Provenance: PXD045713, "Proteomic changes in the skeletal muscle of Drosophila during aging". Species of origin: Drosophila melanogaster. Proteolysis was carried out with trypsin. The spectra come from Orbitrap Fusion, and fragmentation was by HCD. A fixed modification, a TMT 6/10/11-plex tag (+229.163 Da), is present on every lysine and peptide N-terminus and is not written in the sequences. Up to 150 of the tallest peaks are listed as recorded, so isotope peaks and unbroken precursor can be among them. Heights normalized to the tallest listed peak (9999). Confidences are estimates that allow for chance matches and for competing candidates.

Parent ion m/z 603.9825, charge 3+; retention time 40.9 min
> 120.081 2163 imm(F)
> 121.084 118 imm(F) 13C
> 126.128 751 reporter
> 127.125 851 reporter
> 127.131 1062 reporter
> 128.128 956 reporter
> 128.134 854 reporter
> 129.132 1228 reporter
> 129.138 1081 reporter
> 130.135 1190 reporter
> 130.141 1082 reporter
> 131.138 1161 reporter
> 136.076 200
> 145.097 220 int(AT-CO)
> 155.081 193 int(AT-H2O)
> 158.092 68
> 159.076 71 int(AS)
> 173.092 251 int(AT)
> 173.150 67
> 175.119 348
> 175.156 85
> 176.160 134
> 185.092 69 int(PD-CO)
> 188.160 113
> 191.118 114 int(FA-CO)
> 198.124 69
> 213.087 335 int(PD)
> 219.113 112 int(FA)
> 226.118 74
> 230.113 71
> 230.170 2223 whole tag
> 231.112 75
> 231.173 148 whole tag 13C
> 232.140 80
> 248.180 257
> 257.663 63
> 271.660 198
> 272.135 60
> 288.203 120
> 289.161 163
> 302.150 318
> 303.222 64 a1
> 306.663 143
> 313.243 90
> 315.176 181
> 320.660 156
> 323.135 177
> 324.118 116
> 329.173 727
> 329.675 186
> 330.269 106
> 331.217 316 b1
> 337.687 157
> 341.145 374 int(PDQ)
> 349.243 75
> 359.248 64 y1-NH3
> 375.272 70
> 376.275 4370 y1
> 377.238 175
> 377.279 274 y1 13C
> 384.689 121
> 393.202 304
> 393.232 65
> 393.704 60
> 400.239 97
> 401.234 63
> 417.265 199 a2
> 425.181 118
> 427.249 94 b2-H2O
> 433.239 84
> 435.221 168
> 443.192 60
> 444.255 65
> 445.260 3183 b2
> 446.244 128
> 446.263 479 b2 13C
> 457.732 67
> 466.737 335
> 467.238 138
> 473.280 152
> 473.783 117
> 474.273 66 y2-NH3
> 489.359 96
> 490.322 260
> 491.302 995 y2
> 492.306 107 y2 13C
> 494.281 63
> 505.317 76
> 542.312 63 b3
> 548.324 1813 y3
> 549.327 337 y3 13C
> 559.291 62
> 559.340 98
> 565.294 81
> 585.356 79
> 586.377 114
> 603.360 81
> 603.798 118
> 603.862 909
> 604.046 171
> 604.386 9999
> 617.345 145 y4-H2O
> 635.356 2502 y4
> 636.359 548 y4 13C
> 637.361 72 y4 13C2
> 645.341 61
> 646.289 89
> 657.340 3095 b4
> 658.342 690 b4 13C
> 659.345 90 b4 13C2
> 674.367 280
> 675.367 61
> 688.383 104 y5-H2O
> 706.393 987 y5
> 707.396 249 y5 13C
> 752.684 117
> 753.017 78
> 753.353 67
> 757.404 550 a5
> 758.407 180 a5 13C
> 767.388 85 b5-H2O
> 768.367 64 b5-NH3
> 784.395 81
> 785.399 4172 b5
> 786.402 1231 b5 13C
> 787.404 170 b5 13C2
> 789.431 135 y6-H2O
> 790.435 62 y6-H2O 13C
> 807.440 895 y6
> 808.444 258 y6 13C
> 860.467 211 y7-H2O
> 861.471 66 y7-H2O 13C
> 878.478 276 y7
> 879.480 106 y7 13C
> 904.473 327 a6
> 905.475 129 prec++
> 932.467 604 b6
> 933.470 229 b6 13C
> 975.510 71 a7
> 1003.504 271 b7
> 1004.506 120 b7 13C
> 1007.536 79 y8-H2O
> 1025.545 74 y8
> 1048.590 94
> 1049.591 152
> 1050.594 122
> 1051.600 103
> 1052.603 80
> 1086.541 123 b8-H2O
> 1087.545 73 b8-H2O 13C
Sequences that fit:
1. TNPDQFATASGDK - 99%
Modified residues: only the fixed ones; Formula: C72[13C]8H126N18[15N]2O27; Precursor error: -3.0 ppm; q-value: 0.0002; Source protein: GM21396p (tex, Q8MSF3); Residues the ladder does not order: none